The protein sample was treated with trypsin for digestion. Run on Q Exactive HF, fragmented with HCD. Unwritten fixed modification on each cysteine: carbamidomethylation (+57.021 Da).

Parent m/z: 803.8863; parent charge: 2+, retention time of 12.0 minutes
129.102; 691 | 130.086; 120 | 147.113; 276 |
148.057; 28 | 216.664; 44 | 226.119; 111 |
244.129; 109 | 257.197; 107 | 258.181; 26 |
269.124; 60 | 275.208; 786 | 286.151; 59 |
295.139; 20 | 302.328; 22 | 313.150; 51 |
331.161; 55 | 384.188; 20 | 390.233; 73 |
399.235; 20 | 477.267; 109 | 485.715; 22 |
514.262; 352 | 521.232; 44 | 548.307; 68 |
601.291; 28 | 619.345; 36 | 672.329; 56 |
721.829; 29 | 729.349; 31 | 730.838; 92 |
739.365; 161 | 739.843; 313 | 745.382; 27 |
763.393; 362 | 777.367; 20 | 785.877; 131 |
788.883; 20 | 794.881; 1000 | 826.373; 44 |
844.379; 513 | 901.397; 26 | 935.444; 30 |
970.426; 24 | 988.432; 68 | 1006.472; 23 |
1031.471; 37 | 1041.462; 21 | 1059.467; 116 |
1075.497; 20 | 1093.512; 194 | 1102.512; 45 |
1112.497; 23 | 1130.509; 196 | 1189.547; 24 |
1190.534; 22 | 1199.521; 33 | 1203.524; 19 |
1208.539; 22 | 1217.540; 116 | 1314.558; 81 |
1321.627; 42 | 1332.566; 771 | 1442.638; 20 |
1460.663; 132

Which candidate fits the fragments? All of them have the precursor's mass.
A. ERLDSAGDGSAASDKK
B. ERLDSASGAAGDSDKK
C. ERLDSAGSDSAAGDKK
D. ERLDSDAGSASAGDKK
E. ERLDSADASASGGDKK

ERLDSAGDGSAASDKK, labeled A.

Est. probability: 99%
Interpreted peaks: 129.10 y1-H2O+; 130.09 y1-NH3+; 147.11 y1+; 244.13 int(DK); 257.20 y2-H2O+; 258.18 y2-NH3+; 269.12 b2-NH3+; 275.21 y2+; 286.15 b2+; 313.15 int(SDK-H2O); 331.16 int(SDK); 390.23 y3+; 399.24 b3+; 477.27 y4+; 485.72 b10-H2O++; 514.26 b4+; 521.23 b11-H2O++; 548.31 y5+; 601.29 b5+; 619.35 y6+; 672.33 b6+; 721.83 b15-H2O++; 729.35 b7+; 730.84 b15++; 739.37 y15++; 745.38 y8-H2O+; 763.39 y8+; 794.88 p-H2O++; 826.37 b8-H2O+; 844.38 b8+; 901.40 b9+; 935.44 y10+; 970.43 b10-H2O+; 988.43 b10+; 1006.47 y11+; 1031.47 a11+; 1041.46 b11-H2O+; 1059.47 b11+; 1075.50 y12-H2O+; 1093.51 y12+; 1102.51 a12+; 1112.50 b12-H2O+; 1130.51 b12+; 1189.55 a13+; 1190.53 y13-H2O+; 1199.52 b13-H2O+; 1208.54 y13+; 1217.54 b13+; 1314.56 b14-H2O+; 1321.63 y14+; 1332.57 b14+; 1442.64 b15-H2O+; 1460.66 b15+